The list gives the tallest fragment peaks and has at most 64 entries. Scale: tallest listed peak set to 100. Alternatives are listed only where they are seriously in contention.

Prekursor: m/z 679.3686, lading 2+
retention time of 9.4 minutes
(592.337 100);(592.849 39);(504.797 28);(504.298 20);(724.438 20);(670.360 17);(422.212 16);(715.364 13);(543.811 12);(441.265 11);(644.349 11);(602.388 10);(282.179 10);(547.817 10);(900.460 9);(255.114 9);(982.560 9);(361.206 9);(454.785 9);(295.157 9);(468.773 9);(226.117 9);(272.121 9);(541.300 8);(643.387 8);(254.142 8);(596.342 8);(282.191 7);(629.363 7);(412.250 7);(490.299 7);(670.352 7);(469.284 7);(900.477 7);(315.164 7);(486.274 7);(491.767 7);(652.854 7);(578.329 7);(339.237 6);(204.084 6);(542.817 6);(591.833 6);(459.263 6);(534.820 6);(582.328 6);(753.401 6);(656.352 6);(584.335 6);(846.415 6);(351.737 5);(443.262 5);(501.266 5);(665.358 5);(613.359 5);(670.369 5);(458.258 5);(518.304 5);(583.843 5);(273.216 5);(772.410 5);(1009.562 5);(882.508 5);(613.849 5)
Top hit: SSPSVKEGKPLASA (probable)
Mods: none
Formula: C58H100N16O21
Calculated mass: 1356.7249 Da
Matched intensity: 37%
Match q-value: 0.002
Organism: Mus musculus
Precursor neutral mass: 1356.723 Da
Order not fixed by the main ion series: S4-K6, G8-K9, L11-A14
Peak identities:
(592.337 100) y12(2+);(592.849 39) n/a;(504.797 28) n/a;(504.298 20) n/a;(724.438 20) n/a;(670.360 17) precursor-H2O(2+);(422.212 16) n/a;(715.364 13) b7;(543.811 12) y11(2+);(441.265 11) n/a;(644.349 11) n/a;(602.388 10) n/a;(282.179 10) int. PLA;(547.817 10) n/a;(900.460 9) n/a;(255.114 9) n/a;(982.560 9) y10-NH3;(361.206 9) y4;(454.785 9) n/a;(295.157 9) n/a;(468.773 9) n/a;(226.117 9) n/a;(272.121 9) b3;(541.300 8) int. PSVKE;(643.387 8) y7;(254.142 8) n/a;(596.342 8) n/a;(282.191 7) n/a;(629.363 7) n/a;(412.250 7) n/a;(490.299 7) n/a;(670.352 7) n/a;(469.284 7) n/a;(900.477 7) b9;(315.164 7) int. KEG;(486.274 7) n/a;(491.767 7) n/a;(652.854 7) n/a;(578.329 7) n/a;(339.237 6) int. KPL;(204.084 6) n/a;(542.817 6) n/a;(591.833 6) n/a;(459.263 6) n/a;(534.820 6) n/a;(582.328 6) b12-H2O(2+);(753.401 6) n/a;(656.352 6) n/a;(584.335 6) n/a;(846.415 6) n/a;(351.737 5) n/a;(443.262 5) int. KEGK;(501.266 5) n/a;(665.358 5) n/a;(613.359 5) n/a;(670.369 5) n/a;(458.258 5) y5;(518.304 5) n/a;(583.843 5) n/a;(273.216 5) n/a;(772.410 5) y8;(1009.562 5) n/a;(882.508 5) y9-H2O;(613.849 5) n/a

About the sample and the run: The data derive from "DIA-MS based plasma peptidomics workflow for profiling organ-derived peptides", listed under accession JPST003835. Sample organism: Mus musculus. Enzyme field: none; sample not digested. MS instrument: timsTOF HT.